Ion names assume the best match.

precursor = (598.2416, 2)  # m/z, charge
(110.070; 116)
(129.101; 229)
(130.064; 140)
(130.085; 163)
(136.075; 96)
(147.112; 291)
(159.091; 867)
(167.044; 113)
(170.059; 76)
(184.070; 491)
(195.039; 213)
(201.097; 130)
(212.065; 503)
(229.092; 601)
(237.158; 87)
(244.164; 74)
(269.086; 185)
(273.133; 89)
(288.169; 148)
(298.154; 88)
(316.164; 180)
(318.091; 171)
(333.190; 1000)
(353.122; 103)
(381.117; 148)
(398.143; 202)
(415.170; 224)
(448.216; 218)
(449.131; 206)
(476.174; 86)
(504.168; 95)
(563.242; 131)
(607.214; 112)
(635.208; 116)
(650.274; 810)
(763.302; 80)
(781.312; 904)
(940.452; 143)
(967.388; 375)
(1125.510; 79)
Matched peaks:
- y1, 147.112
- y2, 333.190
- y3, 448.216
- y4, 563.242
- y5, 650.274
- y6, 781.312
- y7, 967.388
- b2, 229.092
- b3, 415.170
- y1-H2O, 129.101
- y1-NH3, 130.085
- y2-NH3, 316.164
- y6-H2O, 763.302
- b2-NH3, 212.065
- b3-NH3, 398.143
- a2, 201.097
- internal-SDD, 318.091
- internal-MSDD, 449.131
- internal-SDDW, 504.168
- imm W, 159.091
Proposed sequence: NNWMSDDWK (confidence 0.99)
Modifications: none; Mass error: -6.5 ppm; Intensity explained: 73%; Cleavages seen: 7 of 8; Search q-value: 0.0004; Protein: Large ribosomal subunit assembly factor BipA (bipA, A5FA32); Taxon: Flavobacterium johnsoniae; Neutral mass: 1194.469 Da

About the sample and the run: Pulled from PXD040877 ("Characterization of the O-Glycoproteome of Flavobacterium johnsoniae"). Taxon: Flavobacterium johnsoniae UW101. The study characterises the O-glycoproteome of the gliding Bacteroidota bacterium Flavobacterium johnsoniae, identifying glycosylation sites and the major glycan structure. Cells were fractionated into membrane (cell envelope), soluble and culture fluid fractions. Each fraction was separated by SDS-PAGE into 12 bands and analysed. The sample: strain: UW101; material: soluble fraction; extract: SDS-PAGE gel bands, trypsin digest. Proteins were digested with trypsin. Instrument of acquisition: Orbitrap Fusion Lumos.